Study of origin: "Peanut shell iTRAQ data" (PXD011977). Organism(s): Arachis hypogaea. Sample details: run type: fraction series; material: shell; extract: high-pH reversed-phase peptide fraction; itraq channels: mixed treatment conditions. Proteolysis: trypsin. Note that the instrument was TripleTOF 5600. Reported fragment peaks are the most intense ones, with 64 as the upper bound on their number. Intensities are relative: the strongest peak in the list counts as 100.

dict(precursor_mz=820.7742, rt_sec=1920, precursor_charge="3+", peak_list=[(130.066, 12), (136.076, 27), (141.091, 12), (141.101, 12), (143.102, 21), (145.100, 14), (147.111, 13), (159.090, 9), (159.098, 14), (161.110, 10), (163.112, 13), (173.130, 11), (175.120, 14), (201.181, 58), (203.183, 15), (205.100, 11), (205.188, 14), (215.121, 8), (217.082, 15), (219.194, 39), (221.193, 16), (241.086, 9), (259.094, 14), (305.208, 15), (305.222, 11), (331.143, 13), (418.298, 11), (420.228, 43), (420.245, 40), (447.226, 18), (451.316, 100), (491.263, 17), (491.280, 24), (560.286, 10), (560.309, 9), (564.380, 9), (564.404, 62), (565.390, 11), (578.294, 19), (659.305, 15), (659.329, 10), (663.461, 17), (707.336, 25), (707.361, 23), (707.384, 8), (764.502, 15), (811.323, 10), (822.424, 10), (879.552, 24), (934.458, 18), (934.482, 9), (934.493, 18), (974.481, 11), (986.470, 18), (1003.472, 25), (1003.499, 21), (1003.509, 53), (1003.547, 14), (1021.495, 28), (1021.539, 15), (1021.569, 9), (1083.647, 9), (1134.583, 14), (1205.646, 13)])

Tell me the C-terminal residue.
Lysine, written K.

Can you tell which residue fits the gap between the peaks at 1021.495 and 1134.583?
The peaks are 113.088 apart, matching leucine or isoleucine (L/I) with residue mass 113.084.

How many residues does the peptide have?
18 residues.

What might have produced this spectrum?
* [+304.2054]-DASENLSLAGDGFDTVIK[+304.2054] | secure

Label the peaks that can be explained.
451.32: y(1)+
564.40: y(2)+
663.46: y(3)+
879.55: y(5)+
1083.65: y(7)+
420.25: b(1)+
491.28: b(2)+
707.36: b(4)+
934.48: b(6)+
1021.50: b(7)+
1134.58: b(8)+
1205.65: b(9)+
560.31: b(3)-H2O+
1003.50: b(7)-H2O+

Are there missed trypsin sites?
No.

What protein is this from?
Peroxidase (Ahy_A06g029711, A0A445CU35), residues 86 to 103; number of other genes with the same peptide: 1.